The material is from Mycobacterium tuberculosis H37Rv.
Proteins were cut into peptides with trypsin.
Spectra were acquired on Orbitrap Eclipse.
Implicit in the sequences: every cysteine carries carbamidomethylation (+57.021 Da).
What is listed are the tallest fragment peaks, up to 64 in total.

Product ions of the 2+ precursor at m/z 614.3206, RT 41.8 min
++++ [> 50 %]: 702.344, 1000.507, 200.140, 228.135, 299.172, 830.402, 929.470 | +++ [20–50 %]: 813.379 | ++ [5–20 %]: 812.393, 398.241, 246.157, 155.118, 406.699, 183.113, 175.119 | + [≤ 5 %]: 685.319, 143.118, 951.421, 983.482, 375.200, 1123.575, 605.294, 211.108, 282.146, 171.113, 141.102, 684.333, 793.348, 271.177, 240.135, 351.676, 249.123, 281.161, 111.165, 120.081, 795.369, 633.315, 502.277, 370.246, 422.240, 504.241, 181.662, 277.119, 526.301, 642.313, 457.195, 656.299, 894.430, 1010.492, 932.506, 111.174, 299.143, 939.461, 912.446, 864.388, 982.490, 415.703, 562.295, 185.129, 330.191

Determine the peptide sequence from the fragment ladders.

Neutral mass 1226.627 Da (precursor m/z 614.3206, 2+).

In the y series, reading runs from the C-terminus and begins at water plus a proton (19.018):
y1 175.119: +156.101 = R
y2 246.157: +71.038 = A
y3 375.200: +129.043 = E
y4 504.241: +129.041 = E
y5 605.294: +101.053 = T
y6 702.344: +97.050 = P
y7 830.402: +128.058 = Q
y8 929.470: +99.068 = V
y9 1000.507: +71.037 = A
Between the last y ion and the whole peptide (MH+): 227.13 = a gap, perhaps A + R, or L/I + N, or Q + V

b ladder, starting at 1.007 for a proton, read from the N-terminus:
b2 228.135: +227.128 = a gap, perhaps A + R, or L/I + N, or Q + V
b3 299.172: +71.037 = A
b4 398.241: +99.069 = V
b5 526.301: +128.060 = Q
b 982.490: +456.189 = an unresolved gap
Difference between MH+ less water and the last b ion: 227.13 = a gap, perhaps A + R, or L/I + N, or Q + V

These steps get as far as <gap 227.128>AVQPTEEAR, leaving the gaps open.

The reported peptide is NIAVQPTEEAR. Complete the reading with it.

Gap 227.128 -> NI (227.127)
The peptide's calculated mass is 1226.626 Da.

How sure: firm
Explained peaks: 175.119 y1 | 246.157 y2 | 375.200 y3 | 504.241 y4 | 605.294 y5 | 702.344 y6 | 351.676 y6^2 | 830.402 y7 | 415.703 y7^2 | 929.470 y8 | 1000.507 y9 | 228.135 b2 | 299.172 b3 | 398.241 b4 | 526.301 b5 | 982.490 b9 | 684.333 y6-H2O | 685.319 y6-NH3 | 812.393 y7-H2O | 813.379 y7-NH3 | 406.699 y7-H2O^2 | 912.446 y8-NH3 | 983.482 y9-NH3 | 211.108 b2-NH3 | 281.161 b3-H2O | 282.146 b3-NH3 | 200.140 a2 | 271.177 a3 | 370.246 a4 | 143.118 internal AV-CO | 171.113 internal AV | 185.129 internal IA | 457.195 internal PTEE